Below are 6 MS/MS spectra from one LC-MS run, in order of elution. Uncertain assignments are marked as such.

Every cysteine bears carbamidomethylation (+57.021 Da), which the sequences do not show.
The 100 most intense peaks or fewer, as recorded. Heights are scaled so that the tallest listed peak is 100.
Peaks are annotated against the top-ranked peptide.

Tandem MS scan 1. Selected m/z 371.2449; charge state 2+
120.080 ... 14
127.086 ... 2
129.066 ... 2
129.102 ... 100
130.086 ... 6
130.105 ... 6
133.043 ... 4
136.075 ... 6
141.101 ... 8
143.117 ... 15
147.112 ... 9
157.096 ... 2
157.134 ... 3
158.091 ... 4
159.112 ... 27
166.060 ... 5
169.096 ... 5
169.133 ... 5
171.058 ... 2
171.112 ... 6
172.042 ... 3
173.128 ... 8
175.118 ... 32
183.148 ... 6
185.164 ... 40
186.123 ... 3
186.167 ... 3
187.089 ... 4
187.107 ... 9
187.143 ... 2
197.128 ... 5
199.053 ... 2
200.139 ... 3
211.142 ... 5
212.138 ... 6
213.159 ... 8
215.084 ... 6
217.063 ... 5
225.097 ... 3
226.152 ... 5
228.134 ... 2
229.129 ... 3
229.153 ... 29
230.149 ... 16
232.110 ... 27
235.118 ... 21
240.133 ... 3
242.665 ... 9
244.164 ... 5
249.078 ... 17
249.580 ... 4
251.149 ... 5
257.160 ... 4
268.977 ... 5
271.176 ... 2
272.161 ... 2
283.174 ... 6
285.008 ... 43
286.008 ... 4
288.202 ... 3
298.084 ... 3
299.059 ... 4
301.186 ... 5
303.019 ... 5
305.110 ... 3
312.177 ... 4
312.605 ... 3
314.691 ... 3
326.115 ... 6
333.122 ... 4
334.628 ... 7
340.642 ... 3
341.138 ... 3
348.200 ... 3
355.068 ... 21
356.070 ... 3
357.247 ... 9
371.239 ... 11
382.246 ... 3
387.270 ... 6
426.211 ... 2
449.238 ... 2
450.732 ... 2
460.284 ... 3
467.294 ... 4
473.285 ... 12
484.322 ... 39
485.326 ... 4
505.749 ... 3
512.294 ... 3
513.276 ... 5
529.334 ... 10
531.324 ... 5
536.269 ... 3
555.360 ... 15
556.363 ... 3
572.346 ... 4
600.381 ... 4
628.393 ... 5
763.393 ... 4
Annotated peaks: 158.09 = y1-NH3 | 169.10 = b2-NH3 | 175.12 = y1 | 186.12 = b2 | 257.16 = y2-NH3 | 283.17 = b3 | 387.27 = y3 | 467.29 = b5 | 555.36 = y5 | 556.36 = y5 13C
Likeliest peptide: GKPALVR picked at isotope +1 (prob. 0.55)

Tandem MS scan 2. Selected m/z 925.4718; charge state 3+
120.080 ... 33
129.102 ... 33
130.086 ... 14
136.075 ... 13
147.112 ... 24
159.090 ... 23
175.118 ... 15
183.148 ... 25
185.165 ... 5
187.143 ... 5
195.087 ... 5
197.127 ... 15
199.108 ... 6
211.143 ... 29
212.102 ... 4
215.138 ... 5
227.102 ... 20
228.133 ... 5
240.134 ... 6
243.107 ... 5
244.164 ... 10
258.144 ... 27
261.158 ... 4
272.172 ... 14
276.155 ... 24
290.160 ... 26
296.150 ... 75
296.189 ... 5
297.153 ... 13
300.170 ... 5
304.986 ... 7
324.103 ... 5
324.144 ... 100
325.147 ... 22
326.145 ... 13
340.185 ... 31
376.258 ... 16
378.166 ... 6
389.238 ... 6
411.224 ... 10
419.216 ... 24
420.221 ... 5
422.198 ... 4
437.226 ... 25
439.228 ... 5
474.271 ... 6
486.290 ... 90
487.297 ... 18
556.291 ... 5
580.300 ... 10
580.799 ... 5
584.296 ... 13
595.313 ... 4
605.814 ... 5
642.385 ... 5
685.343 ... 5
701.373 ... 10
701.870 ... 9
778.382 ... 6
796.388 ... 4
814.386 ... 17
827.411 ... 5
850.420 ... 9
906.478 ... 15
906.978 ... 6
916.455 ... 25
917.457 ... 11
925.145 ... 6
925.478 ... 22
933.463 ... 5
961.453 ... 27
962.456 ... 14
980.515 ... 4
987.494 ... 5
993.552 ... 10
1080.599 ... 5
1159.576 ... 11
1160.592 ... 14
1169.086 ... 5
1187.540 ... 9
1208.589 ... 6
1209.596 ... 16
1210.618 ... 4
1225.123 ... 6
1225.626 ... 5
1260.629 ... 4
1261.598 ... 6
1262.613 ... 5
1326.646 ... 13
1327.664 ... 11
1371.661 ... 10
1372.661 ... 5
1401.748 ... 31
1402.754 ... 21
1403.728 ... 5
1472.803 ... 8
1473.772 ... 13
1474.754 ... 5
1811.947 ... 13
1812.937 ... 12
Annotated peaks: 120.08 = F immonium | 129.10 = y1-H2O | 130.09 = y1-NH3 | 147.11 = y1 | 159.09 = W immonium | 183.15 = PL-CO internal | 187.14 = LT-CO internal | 197.13 = VP internal | 199.11 = PE-CO internal | 211.14 = PL internal | 215.14 = LT internal | 227.10 = PE internal | 258.14 = y2-H2O | 261.16 = LF internal | 276.16 = y2 | 296.15 = a2 | 297.15 = a2 13C | 300.17 = WL internal | 324.14 = b2 | 325.15 = b2 13C | 340.19 = PEL internal | 378.17 = FTE internal | 389.24 = y3 | 411.22 = PELA internal | 419.22 = b3-H2O | 420.22 = b3-H2O 13C | 437.23 = b3 | 439.23 = SHLT internal | 486.29 = y4 | 487.30 = y4 13C | 584.30 = b4 | 642.39 = y6 | 685.34 = b5 | 701.37 = y13^2 | 701.87 = y13^2 13C | 778.38 = b13^2 | 796.39 = b6-H2O | 814.39 = b6 | 906.48 = y17^2 | 906.98 = y17^2 13C | 933.46 = a7 | 961.45 = b7 | 962.46 = b7 13C | 993.55 = y9 | 1080.60 = y10 | 1159.58 = y21-H2O^2 | 1187.54 = b9 | 1225.12 = y22^2 | 1225.63 = y22^2 13C | 1371.66 = b11 | 1372.66 = b11 13C | 1401.75 = y13 | 1402.75 = y13 13C | 1472.80 = y14 | 1811.95 = y17 | 1812.94 = y17 13C
Likeliest peptide: HWLFTEFPELAPSHSHLTGVPLEK picked at isotope +2 (prob. 0.99)

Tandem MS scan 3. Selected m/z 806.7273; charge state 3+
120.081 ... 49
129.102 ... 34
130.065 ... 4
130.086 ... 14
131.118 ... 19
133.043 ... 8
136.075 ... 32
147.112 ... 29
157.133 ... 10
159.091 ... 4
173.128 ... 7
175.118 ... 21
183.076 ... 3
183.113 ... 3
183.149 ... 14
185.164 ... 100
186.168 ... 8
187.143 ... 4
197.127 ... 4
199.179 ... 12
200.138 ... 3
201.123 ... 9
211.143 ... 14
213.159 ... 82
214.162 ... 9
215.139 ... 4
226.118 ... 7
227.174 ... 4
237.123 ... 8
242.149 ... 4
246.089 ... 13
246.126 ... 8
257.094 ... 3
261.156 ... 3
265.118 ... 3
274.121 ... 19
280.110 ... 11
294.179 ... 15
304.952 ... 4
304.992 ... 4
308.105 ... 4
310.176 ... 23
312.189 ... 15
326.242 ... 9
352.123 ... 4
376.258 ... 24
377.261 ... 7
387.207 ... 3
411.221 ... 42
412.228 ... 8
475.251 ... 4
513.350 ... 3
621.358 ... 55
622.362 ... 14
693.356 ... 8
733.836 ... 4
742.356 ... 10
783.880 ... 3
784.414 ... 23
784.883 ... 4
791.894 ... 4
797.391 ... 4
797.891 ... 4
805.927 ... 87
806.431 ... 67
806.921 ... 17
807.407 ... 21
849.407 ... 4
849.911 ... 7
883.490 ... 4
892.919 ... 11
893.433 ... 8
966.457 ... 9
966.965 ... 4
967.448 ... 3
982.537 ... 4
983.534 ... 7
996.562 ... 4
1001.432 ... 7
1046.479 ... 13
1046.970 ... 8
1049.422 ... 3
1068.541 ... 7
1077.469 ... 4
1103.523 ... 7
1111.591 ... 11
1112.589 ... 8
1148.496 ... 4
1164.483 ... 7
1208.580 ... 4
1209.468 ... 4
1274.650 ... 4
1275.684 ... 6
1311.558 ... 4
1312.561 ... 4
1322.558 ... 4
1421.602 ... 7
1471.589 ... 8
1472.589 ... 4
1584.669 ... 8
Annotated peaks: 120.08 = F immonium | 129.10 = y1-H2O | 130.09 = y1-NH3 | 133.04 = C(cam) immonium | 136.08 = Y immonium | 147.11 = y1 | 183.15 = PI-CO internal | 185.16 = a2 | 186.17 = a2 13C | 187.14 = IT-CO internal | 197.13 = IT-H2O internal | 199.18 = LL-CO internal | 211.14 = PI internal | 213.16 = b2 | 214.16 = b2 13C | 215.14 = IT internal | 227.17 = LL internal | 237.12 = TY-CO internal | 246.13 = LC-CO internal | 265.12 = TY internal | 274.12 = LC internal | 280.11 = CF-CO internal | 294.18 = PIT-H2O internal | 308.11 = CF internal | 310.18 = y2 | 312.19 = PIT internal | 326.24 = b3 | 411.22 = y3 | 412.23 = y3 13C | 475.25 = YPIT internal | 621.36 = y5 | 622.36 = y5 13C | 784.41 = y6 | 791.89 = y13^2 | 849.41 = y14^2 | 849.91 = y14^2 13C | 883.49 = y7 | 892.92 = y15^2 | 966.46 = y16^2 | 966.97 = y16^2 13C | 996.56 = y8 | 1046.48 = y17^2 | 1111.59 = y9 | 1112.59 = y9 13C | 1274.65 = y10 | 1421.60 = b12
Likeliest peptide: VLLCFSN(deam)GNHYDIVYPITYK picked at isotope +1 (prob. 0.90)

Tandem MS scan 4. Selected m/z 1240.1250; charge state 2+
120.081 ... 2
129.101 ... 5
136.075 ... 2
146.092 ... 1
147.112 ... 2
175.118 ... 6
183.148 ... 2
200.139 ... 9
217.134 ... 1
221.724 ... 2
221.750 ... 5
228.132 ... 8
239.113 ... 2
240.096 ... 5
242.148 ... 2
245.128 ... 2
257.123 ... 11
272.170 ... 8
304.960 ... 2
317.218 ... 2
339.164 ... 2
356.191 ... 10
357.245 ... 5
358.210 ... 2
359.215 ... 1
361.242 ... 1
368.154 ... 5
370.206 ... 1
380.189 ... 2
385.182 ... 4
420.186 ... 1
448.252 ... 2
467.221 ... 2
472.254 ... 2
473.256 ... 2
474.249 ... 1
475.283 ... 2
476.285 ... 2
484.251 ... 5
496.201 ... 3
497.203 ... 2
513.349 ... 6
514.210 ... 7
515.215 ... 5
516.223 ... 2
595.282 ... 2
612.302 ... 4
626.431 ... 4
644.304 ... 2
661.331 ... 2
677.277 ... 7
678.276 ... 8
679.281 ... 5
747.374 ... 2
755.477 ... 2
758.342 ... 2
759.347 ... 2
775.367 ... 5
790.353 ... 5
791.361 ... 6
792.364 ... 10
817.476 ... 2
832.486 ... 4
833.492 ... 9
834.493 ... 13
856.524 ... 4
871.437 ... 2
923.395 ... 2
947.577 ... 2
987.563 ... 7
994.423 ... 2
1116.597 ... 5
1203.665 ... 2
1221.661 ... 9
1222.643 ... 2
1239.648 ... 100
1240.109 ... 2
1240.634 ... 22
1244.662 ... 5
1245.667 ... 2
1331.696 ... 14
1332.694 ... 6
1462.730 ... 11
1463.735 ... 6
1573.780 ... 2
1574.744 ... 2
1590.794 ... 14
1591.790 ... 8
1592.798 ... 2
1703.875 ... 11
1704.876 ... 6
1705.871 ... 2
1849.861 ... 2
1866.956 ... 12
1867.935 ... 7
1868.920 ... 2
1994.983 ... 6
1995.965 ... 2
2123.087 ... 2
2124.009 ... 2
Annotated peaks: 129.10 = y1-H2O | 136.08 = Y immonium | 147.11 = y1 | 200.14 = a2 | 228.13 = b2 | 242.15 = LQ internal | 257.12 = QQ internal | 339.16 = b3-NH3 | 356.19 = b3 | 357.25 = y3 | 370.21 = LQQ internal | 385.18 = QQQ internal | 420.19 = QQY internal | 467.22 = b4-NH3 | 484.25 = b4 | 513.35 = y4 | 595.28 = b5-NH3 | 612.30 = b5 | 626.43 = y5 | 747.37 = a6 | 755.48 = y6 | 758.34 = b6-NH3 | 759.35 = b6-NH3 13C | 775.37 = b6 | 856.52 = y7 | 871.44 = b7-NH3 | 987.56 = y8 | 1116.60 = y9 | 1244.66 = y10 | 1245.67 = y10 13C | 1331.70 = y11 | 1332.69 = y11 13C | 1462.73 = y12 | 1463.74 = y12 13C | 1573.78 = y13-NH3 | 1590.79 = y13 | 1591.79 = y13 13C | 1592.80 = y13 13C2 | 1703.88 = y14 | 1704.88 = y14 13C | 1705.87 = y14 13C2 | 1866.96 = y15 | 1994.98 = y16
Likeliest peptide: NLQQQYLQMSQEMTELRPLK picked at isotope +1 (prob. 0.99)

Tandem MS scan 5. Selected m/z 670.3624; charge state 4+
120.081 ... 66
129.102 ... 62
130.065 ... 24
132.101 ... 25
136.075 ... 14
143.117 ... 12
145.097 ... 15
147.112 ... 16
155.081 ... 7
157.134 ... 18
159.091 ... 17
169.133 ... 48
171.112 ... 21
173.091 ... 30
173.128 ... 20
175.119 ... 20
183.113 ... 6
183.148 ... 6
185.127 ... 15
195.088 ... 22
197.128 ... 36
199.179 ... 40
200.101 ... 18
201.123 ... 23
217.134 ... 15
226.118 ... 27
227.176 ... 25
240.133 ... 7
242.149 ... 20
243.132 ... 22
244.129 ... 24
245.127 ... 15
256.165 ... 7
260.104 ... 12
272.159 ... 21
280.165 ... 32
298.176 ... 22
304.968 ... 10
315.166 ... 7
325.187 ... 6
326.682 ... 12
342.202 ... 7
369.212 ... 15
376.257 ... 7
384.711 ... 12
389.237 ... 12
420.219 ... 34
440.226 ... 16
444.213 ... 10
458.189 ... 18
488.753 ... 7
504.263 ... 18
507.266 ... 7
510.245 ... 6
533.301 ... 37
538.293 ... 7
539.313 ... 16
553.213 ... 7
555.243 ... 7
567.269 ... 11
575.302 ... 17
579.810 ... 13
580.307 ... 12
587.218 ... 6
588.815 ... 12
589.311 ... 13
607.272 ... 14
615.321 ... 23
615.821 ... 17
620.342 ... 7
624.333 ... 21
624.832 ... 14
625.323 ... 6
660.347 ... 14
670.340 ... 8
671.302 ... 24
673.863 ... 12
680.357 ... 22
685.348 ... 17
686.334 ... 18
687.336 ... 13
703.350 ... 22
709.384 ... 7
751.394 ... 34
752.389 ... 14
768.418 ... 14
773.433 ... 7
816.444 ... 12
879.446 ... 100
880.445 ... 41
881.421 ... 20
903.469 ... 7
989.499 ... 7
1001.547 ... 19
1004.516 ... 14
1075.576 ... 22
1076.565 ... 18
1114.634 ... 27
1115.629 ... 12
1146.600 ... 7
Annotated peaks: 132.10 = y1 | 226.12 = AAT-H2O internal | 242.15 = GIA internal | 243.13 = y2-H2O | 244.13 = AAT internal | 256.17 = ALA internal | 260.10 = b2 | 272.16 = VTA internal | 280.17 = PVT-H2O internal | 298.18 = PVT internal | 315.17 = ADK internal | 325.19 = QPV internal | 369.21 = PVTA internal | 389.24 = y3 | 440.23 = b8^2 | 488.75 = b9^2 | 504.26 = y4 | 510.25 = b4 | 538.29 = b10^2 | 539.31 = PVTAVA internal | 567.27 = b5 | 575.30 = y5 | 579.81 = b11-H2O^2 | 580.31 = b11-H2O^2 13C | 588.82 = b11^2 | 589.31 = b11^2 13C | 615.32 = b12-H2O^2 | 615.82 = b12-H2O^2 13C | 624.33 = b12^2 | 624.83 = b12^2 13C | 673.86 = b13^2 | 680.36 = b6 | 685.35 = y6-H2O | 686.33 = y6-NH3 | 687.34 = y6-NH3 13C | 703.35 = y6 | 709.38 = b14^2 | 751.39 = b7 | 816.44 = y7 | 879.45 = b8 | 880.45 = b8 13C | 903.47 = y8 | 1004.52 = y9 | 1075.58 = b10 | 1146.60 = y11
Likeliest peptide: MQLHGIAQPVTAVALAATSLQADKEI picked at isotope +2 (prob. 0.99)

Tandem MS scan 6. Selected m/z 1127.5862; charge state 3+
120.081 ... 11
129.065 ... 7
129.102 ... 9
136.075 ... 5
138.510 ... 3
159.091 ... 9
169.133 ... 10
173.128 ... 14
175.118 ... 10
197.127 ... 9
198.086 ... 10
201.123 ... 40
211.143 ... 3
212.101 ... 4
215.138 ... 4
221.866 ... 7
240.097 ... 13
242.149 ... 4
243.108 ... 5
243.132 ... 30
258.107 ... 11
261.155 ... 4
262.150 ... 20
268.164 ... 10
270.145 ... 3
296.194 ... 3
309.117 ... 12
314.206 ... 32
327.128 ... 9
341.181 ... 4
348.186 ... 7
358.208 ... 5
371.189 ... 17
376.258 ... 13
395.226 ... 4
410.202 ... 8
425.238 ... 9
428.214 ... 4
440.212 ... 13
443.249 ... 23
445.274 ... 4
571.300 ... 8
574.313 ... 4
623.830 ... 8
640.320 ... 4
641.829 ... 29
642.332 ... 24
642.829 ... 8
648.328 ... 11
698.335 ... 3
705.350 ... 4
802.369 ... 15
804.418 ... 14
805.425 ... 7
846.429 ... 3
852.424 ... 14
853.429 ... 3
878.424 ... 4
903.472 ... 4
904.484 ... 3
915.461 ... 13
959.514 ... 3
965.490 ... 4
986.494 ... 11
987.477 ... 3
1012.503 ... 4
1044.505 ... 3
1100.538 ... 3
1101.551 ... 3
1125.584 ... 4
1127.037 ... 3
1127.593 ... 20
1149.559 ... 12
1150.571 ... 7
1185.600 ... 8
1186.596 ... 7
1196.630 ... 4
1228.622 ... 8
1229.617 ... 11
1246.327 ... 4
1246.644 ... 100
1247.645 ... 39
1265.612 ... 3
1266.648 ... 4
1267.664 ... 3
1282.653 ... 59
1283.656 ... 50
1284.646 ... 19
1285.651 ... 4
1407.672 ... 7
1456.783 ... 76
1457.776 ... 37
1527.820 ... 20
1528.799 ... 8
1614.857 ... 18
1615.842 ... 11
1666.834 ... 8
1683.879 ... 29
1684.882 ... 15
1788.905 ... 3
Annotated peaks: 175.12 = y1 | 641.83 = y11^2 | 642.33 = y11^2 13C | 642.83 = y11^2 13C2 | 846.43 = y7 | 959.51 = y8 | 1044.51 = b9 | 1185.60 = y10 | 1186.60 = y10 13C | 1282.65 = y11 | 1283.66 = y11 13C
Likeliest peptide: LMENLNTLDLQNNDLLQIPPELGNCVQLR picked at isotope +3 (prob. 0.40)

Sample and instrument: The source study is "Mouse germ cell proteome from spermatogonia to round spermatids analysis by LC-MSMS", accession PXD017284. The sample comes from Mus musculus. Recorded for this sample: material: male germ cells; fraction: fraction 4. Protease for the digest: trypsin. How were the spectra acquired? On Q Exactive HF, using HCD.